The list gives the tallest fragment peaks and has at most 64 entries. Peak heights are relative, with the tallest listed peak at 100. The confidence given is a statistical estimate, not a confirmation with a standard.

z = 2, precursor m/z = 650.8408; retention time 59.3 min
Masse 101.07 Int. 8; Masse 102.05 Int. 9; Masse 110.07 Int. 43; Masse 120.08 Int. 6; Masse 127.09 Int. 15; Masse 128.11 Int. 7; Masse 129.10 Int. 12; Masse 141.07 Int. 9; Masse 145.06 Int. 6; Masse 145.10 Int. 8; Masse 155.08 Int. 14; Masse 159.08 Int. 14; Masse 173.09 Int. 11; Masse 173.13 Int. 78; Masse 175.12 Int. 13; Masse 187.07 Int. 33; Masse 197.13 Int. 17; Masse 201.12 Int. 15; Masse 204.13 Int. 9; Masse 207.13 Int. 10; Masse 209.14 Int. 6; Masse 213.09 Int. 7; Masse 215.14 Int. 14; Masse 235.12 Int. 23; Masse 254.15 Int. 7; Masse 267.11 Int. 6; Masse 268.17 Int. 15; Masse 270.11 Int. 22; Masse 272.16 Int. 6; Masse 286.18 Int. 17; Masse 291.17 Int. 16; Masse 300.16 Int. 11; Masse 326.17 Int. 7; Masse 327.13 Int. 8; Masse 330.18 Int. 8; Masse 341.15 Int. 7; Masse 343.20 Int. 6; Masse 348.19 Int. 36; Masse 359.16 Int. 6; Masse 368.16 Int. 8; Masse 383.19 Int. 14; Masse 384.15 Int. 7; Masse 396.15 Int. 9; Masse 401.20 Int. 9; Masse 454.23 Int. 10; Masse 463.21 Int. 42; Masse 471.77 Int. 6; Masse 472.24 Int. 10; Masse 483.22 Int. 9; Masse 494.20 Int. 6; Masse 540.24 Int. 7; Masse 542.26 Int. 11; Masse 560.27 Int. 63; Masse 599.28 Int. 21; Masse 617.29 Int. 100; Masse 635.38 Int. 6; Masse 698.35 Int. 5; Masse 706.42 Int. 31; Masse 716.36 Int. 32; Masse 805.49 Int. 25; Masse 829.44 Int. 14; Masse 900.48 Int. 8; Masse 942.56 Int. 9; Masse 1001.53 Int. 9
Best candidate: GEITALVGPN[+0.9840]GSGK
Confidence: 0.99
Lower-ranked matches: nothing close
Modifications: deamidation on N10
Calculated monoisotopic mass: 1299.6670 Da
Precursor mass error: +0.0 ppm
Intensity explained: 64%
Cleavages seen: 11 of 13
Fragment matches:
204.13: y2
291.17: y3
348.19: y4
463.21: y5
560.27: y6
617.29: y7
716.36: y8
829.44: y9
900.48: y10
1001.53: y11
187.07: b2
300.16: b3
401.20: b4
472.24: b5
129.10: y1-H2O
330.18: y4-H2O
542.26: y6-H2O
599.28: y7-H2O
698.35: y8-H2O
383.19: b4-H2O
454.23: b5-H2O
159.08: a2
272.16: a3
127.09: internal GP-CO
145.06: internal GS
145.10: internal TA-CO
155.08: internal GP
173.09: internal TA
197.13: internal IT-H2O
213.09: internal PN[+0.9840]
215.14: internal IT
254.15: internal VGP
268.17: internal ITA-H2O
270.11: internal GPN[+0.9840]
286.18: internal ITA
327.13: internal GPN[+0.9840]G
102.05: imm E

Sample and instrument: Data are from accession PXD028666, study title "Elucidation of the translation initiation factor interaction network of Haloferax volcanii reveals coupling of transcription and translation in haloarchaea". The sample analysed here came from Haloferax volcanii. Nickel-chelating Sepharose affinity eluates dialyzed, trypsin digested, C18 desalted; nanoLC on 50 cm C18 column, Orbitrap Velos Pro, data-dependent CID or HCD MS/MS; Proteome Discoverer SEQUEST search. The sample: material: cytoplasmic extract, nickel affinity eluate; extract: His6-tag co-affinity isolation, tryptic digest. The sample was digested using trypsin. Run on LTQ Orbitrap Velos, fragmented with HCD.